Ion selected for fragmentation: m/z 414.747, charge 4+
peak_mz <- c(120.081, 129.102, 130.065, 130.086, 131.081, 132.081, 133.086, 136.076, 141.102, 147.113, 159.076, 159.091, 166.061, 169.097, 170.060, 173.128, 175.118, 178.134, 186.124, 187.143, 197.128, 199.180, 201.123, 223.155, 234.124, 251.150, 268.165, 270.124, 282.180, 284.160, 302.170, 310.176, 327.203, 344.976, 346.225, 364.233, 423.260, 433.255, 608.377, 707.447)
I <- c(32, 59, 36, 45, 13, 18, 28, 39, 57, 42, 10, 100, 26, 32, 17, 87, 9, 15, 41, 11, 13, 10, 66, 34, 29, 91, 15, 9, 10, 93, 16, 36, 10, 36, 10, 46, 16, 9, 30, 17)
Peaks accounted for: {"y1-H2O": 129.10, "y1-NH3": 130.09, "Y immonium": 136.08, "y1": 147.11, "W immonium": 159.09, "a2": 199.18, "y2": 310.18, "b3-H2O": 346.23, "b3": 364.23, "y3": 423.26, "y4": 608.38, "y5": 707.45}
Peptide: LLHLSAQWVK[+57.0215]LYK (strong)
Elemental formula: C80H126N20O18 | Monoisotopic mass: 1654.9559 Da | Observed mass: 1654.959 Da

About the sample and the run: The protease used was trypsin. Fragmentation: HCD.